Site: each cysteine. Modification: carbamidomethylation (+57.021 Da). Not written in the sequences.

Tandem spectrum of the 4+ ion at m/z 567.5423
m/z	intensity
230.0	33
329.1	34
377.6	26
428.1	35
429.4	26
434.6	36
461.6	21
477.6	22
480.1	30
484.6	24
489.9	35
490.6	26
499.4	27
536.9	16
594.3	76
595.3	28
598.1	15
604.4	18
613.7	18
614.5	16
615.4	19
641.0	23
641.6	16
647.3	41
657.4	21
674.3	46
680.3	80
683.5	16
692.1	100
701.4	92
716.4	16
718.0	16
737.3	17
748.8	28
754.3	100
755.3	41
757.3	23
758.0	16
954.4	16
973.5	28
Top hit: DNVVPKTVKNFASLCNGFEK, 0.99
Formula: C100H159N27O31S | Calculated mass: 2266.1416 Da | Explained intensity: 56% | Cleavages seen: 9 of 19 | Source protein: 40 kDa peptidyl-prolyl cis-trans isomerase (wis2, Q11004) | Protein positions: 25-44 | Protein's organism: Schizosaccharomyces pombe | Residues whose order the peaks leave open: P5-A12, G17-K20
Peak identities:
b2 230.0
b3 329.1
b7(2+) or y6(2+) 377.6
b4 428.1
y8(2+) 477.6
y4 480.1
y5 594.3
y5 iso1 595.3
y17(3+) 647.3
b12(2+) 657.4
y18(3+) 680.3
b13(2+) 701.4
y19(3+) 718.0
b7-NH3 or y6-NH3 737.3
y6 754.3
y6 iso1 755.3
y13(2+) or b14(2+) 757.3
y8 954.4

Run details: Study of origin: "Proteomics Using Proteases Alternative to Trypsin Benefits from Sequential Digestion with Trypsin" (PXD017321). The sample comes from Schizosaccharomyces pombe OY26. Recorded for this sample: strain: oy26; material: whole cell lysate; extract: in-gel digest with AspN. Protein digestion was performed with Asp-N. Peptides were fragmented with CID and the spectra were recorded on LTQ Orbitrap Elite. Low-resolution MS/MS; allow 0.5 m/z on fragment masses.